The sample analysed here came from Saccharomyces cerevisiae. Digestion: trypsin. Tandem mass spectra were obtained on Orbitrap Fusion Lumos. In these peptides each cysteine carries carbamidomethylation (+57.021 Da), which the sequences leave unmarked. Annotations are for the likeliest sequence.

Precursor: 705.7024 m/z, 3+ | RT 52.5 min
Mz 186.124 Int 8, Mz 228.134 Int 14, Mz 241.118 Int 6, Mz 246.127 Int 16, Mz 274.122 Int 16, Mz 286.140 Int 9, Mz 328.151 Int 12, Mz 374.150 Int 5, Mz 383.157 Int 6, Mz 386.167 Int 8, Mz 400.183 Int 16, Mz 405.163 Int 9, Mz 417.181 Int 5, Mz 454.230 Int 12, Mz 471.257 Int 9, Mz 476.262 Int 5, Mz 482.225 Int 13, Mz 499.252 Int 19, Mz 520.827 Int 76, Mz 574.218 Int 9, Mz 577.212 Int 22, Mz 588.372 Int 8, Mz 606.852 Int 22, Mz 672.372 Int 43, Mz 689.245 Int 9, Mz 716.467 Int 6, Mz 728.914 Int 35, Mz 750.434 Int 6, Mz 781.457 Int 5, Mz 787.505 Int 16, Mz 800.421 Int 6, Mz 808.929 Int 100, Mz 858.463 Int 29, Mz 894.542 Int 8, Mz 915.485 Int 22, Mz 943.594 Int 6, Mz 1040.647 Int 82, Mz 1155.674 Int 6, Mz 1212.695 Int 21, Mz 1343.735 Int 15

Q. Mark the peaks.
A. 588.372 is y5, 716.467 is y6, 787.505 is y7, 943.594 is y9, 1040.647 is y10, 520.827 is y10++, 1155.674 is y11, 1212.695 is y12, 606.852 is y12++, 1343.735 is y13, 672.372 is y13++, 728.914 is y14++, 808.929 is y15++, 858.463 is y16++, 915.485 is y17++, 286.140 is b3, 400.183 is b4, 499.252 is b5, 800.421 is y15-NH3++, 383.157 is b4-NH3, 482.225 is b5-NH3, 471.257 is a5, 228.134 is internal-IN, 246.127 is internal-CL-CO, 274.122 is internal-CL, 374.150 is internal-NVC, 405.163 is internal-CLM, 417.181 is internal-LMGD

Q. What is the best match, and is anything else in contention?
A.
  GDINVCLMGDPGVAKSQLLK (confidence 0.99)

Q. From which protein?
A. DNA replication licensing factor MCM7 (MCM7, P38132), residues 452 to 471.